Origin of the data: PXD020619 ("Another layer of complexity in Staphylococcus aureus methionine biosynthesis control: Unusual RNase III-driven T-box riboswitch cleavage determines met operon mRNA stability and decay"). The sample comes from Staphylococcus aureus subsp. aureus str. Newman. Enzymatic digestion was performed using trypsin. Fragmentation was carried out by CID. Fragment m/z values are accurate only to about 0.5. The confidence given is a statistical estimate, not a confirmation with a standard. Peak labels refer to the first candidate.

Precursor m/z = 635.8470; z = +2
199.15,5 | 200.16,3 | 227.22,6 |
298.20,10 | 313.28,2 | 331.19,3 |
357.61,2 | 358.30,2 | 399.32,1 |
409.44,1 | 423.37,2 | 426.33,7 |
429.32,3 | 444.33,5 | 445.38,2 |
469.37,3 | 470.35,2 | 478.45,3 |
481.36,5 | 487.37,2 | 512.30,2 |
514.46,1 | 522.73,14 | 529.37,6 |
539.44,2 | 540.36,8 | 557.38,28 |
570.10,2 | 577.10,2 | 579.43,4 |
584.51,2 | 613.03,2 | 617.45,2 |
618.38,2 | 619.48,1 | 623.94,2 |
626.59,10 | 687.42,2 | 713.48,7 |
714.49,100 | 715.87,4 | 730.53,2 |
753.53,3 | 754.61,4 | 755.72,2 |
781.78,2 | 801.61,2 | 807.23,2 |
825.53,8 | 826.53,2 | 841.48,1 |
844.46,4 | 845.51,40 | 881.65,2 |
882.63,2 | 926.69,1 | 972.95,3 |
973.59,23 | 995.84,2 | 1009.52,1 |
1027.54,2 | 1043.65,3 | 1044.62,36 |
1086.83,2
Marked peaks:
y4: 470.35
y6: 714.49
y7: 845.51
y9: 1044.62
y9 2+: 522.73
y10 2+: 579.43
b2: 227.22
b4: 426.33
b5: 557.38
b7: 801.61
b5-H2O: 539.44
b5-NH3: 540.36
a5: 529.37
y2 or b3: 298.20
y8 or b9: 973.59
Candidate: LIAQMPFGDIR[Label:13C(6)15N(4)]
P(correct): 99%
Lower-ranked matches: none close
Mods: a heavy SILAC label on R11 | Elemental formula: C51[13C]6H93N11[15N]4O15S | Error: +1.2 ppm | Explained intensity: 69% | Cleavages seen: 5 of 10 | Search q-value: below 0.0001 | Protein: Uncharacterized protein (NWMN_1941, A0A0H3K9I0) | Location: 179-189 | Organism: Staphylococcus aureus | Neutral mass: 1269.679 Da